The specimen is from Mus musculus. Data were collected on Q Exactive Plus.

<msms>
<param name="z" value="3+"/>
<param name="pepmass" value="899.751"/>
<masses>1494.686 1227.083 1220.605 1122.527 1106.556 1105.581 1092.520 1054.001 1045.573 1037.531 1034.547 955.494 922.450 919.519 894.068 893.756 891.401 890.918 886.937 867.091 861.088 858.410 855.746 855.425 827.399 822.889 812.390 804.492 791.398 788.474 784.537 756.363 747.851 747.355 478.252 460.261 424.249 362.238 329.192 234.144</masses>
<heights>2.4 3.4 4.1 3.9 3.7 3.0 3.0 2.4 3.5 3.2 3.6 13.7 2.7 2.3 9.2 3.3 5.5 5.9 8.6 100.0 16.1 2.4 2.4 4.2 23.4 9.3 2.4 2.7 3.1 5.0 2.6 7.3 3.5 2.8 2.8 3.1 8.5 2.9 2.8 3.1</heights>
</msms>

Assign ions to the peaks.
{"362.238": "y3 +SKK", "804.492": "y7", "919.519": "y8 +D", "460.261": "y8 2+", "1034.547": "y9 +D", "1105.581": "y10 +A", "1220.605": "y11 +D", "747.355": "y14 2+ +GSE", "329.192": "b3 +TAR", "756.363": "b7", "827.399": "b8 +A", "1037.531": "b10 +PL", "886.937": "y17-H3PO4 2+", "922.450": "y18-H3PO4 2+", "1106.556": "b11-H3PO4", "1494.686": "b15-H3PO4", "1227.083": "b24-H3PO4 2+", "867.091": "precursor-H3PO4 3+", "894.068": "precursor-NH3 3+", "747.851": "y14 2+ 13C"}

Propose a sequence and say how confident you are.
1. TARPNSEAPLS(+79.97)GSEDADDSNKLSKK (0.90)
2. TARPNSEAPLSGS(+79.97)EDADDSNKLSKK (0.10)
The fragments leave the site open.